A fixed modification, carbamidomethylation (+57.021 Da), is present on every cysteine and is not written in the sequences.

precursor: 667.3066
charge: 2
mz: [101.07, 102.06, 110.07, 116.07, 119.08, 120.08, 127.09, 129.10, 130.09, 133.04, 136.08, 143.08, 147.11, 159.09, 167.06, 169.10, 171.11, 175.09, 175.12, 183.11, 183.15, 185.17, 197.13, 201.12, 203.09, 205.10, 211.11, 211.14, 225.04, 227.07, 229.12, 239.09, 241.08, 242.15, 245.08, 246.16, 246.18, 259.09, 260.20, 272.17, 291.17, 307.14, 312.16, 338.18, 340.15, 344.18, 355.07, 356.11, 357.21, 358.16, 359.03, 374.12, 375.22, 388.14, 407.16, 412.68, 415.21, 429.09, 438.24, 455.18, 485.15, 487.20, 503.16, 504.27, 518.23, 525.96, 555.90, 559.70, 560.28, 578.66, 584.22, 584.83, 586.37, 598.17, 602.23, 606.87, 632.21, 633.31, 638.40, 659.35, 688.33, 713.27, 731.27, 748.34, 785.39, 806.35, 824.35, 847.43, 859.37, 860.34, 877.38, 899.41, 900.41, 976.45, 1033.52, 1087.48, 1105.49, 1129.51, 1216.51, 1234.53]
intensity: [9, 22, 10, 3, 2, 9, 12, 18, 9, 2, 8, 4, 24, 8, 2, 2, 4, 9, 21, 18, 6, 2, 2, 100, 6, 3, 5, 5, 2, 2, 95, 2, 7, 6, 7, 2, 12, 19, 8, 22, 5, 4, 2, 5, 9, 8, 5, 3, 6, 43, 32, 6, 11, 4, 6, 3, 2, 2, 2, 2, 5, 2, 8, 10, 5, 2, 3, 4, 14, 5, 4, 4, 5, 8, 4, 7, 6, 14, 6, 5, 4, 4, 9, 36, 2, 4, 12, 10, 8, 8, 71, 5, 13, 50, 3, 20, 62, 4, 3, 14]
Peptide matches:
1. VEEVEDEEEVK	0.99
Chemical formula: C55H88N12O26
Theoretical neutral mass: 1332.5933 Da
Precursor mass error: +4.0 ppm
Bond coverage: 10 of 10
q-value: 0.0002
From protein: Nuclear migration protein nudC (Tb07.5F10.150, Q57UQ9)
Location: 76-86
Organism: Trypanosoma brucei
Observed mass: 1332.599 Da
Order taken from the database: none
Ions assigned: y1 (147.11); y2 (246.18); y3 (375.22); y4 (504.27); y5 (633.31); y6 (748.34); y7 (877.38); y8 (976.45); y9 (1105.49); y10 (1234.53); b2 (229.12); b3 (358.16); y1-18 (129.10); y1-17 (130.09); y3-18 (357.21); y7-18 (859.37); y9-18 (1087.48); y10-18 (1216.51); b2-18 (211.11); b3-18 (340.15); a2 (201.12); ED-18 internal (227.07); EE-18 internal (241.08); ED internal (245.08); EE internal (259.09); EDE-18 internal (356.11); EDE internal (374.12); EEE internal (388.14); EEVE internal (487.20); EDEE internal (503.16); imm. E (102.06)

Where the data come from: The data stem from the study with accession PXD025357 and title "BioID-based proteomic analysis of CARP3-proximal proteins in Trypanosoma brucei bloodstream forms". Biological source: Trypanosoma brucei. Sample details: material: cells; time: bloodstream form. The protein sample was treated with trypsin for digestion. Which instrument? Q Exactive. Fragment peaks have been charge-reduced to 1+ wherever their charge could be determined.